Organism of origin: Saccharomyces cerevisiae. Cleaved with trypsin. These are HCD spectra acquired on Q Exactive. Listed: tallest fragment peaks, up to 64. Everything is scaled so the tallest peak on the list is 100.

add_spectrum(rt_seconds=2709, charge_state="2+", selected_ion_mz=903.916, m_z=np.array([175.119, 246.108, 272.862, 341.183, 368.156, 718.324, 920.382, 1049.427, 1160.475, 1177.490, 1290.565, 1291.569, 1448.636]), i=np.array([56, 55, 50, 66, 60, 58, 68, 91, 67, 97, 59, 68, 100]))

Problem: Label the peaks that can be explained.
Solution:
* 175.12 = y1+
* 718.32 = y5+
* 920.38 = y7+
* 1049.43 = y8+
* 1177.49 = y9+
* 1290.57 = y10+
* 1448.64 = y12+
* 246.11 = b3+
* 341.18 = b4-H2O+
* 1291.57 = y10+ 13C

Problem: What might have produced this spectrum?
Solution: SASISALQESDNEWNR (confidence 0.99)

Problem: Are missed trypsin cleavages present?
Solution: It has none.